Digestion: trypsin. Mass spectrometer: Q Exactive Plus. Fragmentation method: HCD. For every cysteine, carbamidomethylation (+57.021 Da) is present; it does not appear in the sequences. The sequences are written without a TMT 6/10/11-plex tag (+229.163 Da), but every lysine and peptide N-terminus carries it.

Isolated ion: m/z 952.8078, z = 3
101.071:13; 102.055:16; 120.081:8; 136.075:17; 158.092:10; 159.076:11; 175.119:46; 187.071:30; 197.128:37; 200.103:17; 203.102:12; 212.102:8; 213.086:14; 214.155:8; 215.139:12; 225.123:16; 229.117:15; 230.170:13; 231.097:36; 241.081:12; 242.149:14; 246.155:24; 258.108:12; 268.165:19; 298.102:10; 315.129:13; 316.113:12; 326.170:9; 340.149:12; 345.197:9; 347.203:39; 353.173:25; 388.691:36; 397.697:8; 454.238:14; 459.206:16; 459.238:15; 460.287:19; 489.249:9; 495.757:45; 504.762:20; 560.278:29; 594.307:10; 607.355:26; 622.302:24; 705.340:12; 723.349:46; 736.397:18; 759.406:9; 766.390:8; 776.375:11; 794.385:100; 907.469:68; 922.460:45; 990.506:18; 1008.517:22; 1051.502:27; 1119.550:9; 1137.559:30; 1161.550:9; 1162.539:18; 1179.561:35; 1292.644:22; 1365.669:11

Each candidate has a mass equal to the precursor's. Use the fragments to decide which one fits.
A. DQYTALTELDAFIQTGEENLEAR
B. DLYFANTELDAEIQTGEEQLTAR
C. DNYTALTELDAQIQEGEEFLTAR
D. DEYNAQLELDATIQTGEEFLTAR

Candidate C, DNYTALTELDAQIQEGEEFLTAR. b and y ions that find a matching peak: 3 for A, 5 for B, 19 for C and 9 for D.

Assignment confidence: 99%
Assigned peaks:
y1 175.12
y2 246.16
y3 347.20
y4 460.29
y5 607.36
y6 736.40
y8 922.46
y9 1051.50
y10 1179.56
y11 1292.64
b1 345.20
b2 459.24
b3 622.30
b4 723.35
b5 794.39
b6 907.47
b7 1008.52
b8 1137.56
b10 1365.67
y1-NH3 158.09
y10-H2O 1161.55
y10-NH3 1162.54
b4-H2O 705.34
b5-H2O 776.38
b7-H2O 990.51
b8-H2O 1119.55
a3 594.31
a5 766.39
DA-CO internal 159.08
DA internal 187.07
LT-H2O internal 197.13
AQ internal 200.10
TE-CO internal 203.10
TE-H2O internal 213.09
QI-CO internal 214.16
LT internal 215.14
LD internal 229.12
TE internal 231.10
QI internal 242.15
QE internal 258.11
EGE-H2O internal 298.10
DAQ internal 315.13
EGE internal 316.11
TELD internal 459.21
Imm-Q 101.07
Imm-E 102.06
Imm-F 120.08
Imm-Y 136.08
tag ion 230.17